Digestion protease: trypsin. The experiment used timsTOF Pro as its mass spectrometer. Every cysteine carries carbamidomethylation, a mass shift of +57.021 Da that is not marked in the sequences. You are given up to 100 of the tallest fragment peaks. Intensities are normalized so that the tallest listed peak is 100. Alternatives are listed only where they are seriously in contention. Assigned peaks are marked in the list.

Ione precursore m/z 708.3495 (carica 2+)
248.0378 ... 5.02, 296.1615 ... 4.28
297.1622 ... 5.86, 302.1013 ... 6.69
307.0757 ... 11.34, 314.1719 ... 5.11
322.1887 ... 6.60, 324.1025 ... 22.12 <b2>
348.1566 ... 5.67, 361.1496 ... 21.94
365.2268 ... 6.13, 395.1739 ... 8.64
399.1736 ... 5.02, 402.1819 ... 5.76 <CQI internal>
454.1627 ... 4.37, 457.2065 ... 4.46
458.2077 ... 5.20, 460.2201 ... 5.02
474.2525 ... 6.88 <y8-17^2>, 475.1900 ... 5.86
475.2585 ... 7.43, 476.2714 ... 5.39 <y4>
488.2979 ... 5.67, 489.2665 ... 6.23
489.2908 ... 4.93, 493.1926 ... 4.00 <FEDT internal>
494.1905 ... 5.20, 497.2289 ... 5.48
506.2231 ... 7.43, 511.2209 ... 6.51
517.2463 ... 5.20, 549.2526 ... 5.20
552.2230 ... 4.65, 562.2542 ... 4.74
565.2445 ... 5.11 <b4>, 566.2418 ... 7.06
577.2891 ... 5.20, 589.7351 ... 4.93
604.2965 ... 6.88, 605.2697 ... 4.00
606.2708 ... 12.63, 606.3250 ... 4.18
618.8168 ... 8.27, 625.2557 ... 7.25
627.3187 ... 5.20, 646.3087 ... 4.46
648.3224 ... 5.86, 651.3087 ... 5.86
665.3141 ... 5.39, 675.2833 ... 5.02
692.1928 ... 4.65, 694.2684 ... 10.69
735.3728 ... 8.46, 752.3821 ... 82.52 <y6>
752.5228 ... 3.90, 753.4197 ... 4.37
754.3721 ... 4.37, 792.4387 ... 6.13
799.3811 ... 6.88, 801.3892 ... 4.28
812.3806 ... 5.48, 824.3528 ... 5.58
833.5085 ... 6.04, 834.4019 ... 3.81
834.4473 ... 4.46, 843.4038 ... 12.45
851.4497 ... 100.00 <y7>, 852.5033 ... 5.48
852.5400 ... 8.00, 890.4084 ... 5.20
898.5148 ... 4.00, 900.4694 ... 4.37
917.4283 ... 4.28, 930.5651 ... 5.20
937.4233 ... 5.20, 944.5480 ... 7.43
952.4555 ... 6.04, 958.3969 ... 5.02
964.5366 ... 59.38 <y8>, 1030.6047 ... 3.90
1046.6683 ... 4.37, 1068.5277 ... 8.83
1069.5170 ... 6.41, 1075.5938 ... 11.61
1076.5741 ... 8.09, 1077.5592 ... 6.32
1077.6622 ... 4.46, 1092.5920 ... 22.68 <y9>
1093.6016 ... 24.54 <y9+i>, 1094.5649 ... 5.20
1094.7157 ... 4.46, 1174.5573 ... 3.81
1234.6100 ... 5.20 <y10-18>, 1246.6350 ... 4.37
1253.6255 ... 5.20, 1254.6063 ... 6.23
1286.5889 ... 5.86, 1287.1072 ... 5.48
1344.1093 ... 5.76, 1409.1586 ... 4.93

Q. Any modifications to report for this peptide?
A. No, none to report.

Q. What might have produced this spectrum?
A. YCQIVFEDTLK
Probability correct: 0.99

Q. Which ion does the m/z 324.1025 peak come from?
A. m/z 324.1025 represents b2, namely the first 2 residues (YC), charge 1+.

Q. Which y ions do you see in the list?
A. y4, y6, y7, y8 and y9.

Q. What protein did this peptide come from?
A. Coagulation factor VIIi (F7, A0A673XN56, Salmo trutta), residues 117 to 127.

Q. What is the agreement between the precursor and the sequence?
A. Calculation gives m/z 708.3474, hence an error of +3.0 ppm.